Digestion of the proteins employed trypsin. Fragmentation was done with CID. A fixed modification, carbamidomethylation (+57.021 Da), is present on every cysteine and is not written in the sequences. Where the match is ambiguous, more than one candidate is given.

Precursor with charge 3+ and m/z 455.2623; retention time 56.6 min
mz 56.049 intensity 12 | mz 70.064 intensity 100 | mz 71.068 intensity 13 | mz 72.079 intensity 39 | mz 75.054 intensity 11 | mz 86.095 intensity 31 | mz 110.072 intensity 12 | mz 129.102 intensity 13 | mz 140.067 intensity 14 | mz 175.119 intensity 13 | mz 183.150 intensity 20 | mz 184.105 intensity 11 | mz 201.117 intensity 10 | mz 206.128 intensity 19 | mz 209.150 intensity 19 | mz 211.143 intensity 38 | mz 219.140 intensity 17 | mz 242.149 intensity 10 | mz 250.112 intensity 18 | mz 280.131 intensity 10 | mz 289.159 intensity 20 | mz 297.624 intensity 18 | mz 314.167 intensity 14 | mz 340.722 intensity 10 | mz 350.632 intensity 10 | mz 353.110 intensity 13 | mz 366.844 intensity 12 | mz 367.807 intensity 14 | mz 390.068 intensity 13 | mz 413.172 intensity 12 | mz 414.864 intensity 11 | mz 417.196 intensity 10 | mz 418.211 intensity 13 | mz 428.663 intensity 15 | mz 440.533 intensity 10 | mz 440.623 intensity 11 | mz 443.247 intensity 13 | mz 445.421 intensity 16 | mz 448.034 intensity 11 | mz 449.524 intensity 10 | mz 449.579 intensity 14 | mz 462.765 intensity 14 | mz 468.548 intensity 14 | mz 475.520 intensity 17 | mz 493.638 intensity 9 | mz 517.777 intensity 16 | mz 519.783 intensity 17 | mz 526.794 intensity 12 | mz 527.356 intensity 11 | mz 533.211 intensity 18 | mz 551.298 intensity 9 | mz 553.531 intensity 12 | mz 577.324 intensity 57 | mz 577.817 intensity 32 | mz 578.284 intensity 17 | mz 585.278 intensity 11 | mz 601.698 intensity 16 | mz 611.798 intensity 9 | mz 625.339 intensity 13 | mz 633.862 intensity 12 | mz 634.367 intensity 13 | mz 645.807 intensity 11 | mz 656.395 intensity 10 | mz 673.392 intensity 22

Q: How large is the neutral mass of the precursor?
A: 1362.765 Da, where the mass equals 3 times (m/z − 1.00728).

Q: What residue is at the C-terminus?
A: Arginine (R).

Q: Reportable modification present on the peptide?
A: No reportable modification.

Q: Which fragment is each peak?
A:
  175.12 y(1) +R
  673.39 y(5)
  526.79 y(8)^2 +EHI
  577.32 y(9)^2 +T
  633.86 y(10)^2 +L
  211.14 b(2) +PL
  578.28 b(5) +TEH
  625.34 y(10)-17^2
  183.15 a(2)
  449.58 precursor-17^3
  70.06 imm. P
  86.10 imm. L/I
  110.07 imm. H
  71.07 imm. P iso1
  634.37 y(10)^2 iso1

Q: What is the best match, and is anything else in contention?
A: PLTEHIQELKR, 98%

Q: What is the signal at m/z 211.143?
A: The signal at m/z 211.143 corresponds to b(2), namely the first 2 residues (PL), charge 1+.

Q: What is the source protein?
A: Succinate dehydrogenase (sdhB, I3R8D6), residues 273 to 283.